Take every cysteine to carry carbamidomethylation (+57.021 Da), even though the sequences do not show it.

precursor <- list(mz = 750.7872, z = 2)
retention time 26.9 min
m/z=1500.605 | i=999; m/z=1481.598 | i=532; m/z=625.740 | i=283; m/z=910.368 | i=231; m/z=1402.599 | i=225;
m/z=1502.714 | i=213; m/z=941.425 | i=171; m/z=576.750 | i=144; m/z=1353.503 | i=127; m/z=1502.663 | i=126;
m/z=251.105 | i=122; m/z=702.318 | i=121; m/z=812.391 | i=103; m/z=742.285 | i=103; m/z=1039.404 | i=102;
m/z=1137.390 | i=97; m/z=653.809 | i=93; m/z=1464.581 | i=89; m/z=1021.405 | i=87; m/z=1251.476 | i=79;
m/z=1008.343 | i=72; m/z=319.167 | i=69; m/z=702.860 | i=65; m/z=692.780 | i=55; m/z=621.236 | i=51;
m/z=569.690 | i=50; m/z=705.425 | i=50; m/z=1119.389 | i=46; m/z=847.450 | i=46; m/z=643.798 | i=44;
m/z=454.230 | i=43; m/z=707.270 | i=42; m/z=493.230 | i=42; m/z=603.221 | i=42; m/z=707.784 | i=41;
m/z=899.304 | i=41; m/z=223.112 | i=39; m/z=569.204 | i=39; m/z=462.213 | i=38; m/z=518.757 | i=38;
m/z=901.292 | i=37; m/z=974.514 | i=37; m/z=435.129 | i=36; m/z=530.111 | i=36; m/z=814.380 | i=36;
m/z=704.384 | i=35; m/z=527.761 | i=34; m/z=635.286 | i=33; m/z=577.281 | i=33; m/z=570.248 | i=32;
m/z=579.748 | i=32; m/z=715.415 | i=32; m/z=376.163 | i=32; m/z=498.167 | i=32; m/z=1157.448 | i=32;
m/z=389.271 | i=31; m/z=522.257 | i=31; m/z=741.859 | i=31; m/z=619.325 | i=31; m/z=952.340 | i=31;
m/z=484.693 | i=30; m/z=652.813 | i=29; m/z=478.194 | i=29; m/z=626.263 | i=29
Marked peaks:
b2 251.105
b4 493.230
y9²⁺ 569.204
y10-H3PO4²⁺ 576.750
y10²⁺ 625.740
y11²⁺ 707.270
p-NH3²⁺ 742.285
b8-H3PO4 901.292
y8-H3PO4 910.368
y8 1008.343
y9-H3PO4 1039.404
y9-H2O 1119.389
y9 1137.390
Likeliest peptide: SYLEGS[+79.9663]S[+79.9663]DNQLK
Reliability: fairly high
Modifications: phosphorylation on S6 and phosphorylation on S7
Formula: C56H91N15O29P2
Matched intensity: 24%
Cleavages seen: 4 of 11
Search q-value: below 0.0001
Protein's organism: Homo sapiens
Precursor neutral mass: 1499.560 Da
Order not shown by the fragments: G5-K12

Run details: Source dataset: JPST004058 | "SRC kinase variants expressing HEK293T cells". In terms of species, the sample is from Homo sapiens. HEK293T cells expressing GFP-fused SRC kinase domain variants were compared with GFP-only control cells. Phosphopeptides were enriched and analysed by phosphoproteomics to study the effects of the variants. Experimental condition: strain: HEK293T; material: cell lysate; extract: TiO2 phosphopeptide enrichment. Digest: trypsin.